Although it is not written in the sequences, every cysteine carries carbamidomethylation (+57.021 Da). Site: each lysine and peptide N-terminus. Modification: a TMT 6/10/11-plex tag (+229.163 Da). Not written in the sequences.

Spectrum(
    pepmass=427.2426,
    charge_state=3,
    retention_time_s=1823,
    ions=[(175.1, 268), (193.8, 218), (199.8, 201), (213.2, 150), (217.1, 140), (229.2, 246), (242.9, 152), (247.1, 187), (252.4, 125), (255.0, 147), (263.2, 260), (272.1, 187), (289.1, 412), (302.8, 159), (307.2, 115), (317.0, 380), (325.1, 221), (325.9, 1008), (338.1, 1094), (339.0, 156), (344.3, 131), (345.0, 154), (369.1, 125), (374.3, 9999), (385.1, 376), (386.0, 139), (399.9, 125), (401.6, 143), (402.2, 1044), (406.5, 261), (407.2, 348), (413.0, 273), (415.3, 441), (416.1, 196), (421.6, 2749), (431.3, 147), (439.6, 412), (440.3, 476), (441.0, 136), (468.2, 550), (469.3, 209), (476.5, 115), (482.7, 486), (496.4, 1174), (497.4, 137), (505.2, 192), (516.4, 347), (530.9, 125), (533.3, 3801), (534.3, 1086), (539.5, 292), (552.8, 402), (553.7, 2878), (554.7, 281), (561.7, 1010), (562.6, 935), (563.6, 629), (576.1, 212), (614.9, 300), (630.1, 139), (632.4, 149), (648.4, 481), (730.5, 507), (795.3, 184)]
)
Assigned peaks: 175.1 = y1 +R; 289.1 = y2 +N; 402.2 = y3 +L; 533.3 = y4 +M; 648.4 = y5 +D; 374.3 = b4^2; 496.4 = b6^2 +ML; 553.7 = b7^2 +N; 421.6 = precursor-H2O^3; 534.3 = y4 isotope
Putative IDs: {"RVFDMLNR": 0.99}
Modifications: only the fixed ones
Formula: C53[13C]4H95N16[15N]O14S
Monoisotopic mass: 1278.7070 Da
Explained intensity: 60%
Bonds covered: 5 of 7
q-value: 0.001
Neutral mass: 1278.706 Da

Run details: The study's record names Homo sapiens and Mus musculus. Sorted reticulocytes lysed in urea, reduced/alkylated, chloroform-methanol precipitated, Trypsin/LysC digested, TMT labeled, pooled, basic pH reversed-phase fractionated (12 fractions), nanoLC on Accucore C18, Orbitrap Lumos/Ascend with FAIMS in SPS-MS3 mode. Conditions of this sample: material: sorted blood reticulocytes; method: TMT multiplexed, SPS-MS3 with FAIMS; fraction: BPRP fraction 05. Peptides were generated by digestion with trypsin. Which fragmentation method? CID. The fragment scans are low resolution (about ±0.5 m/z).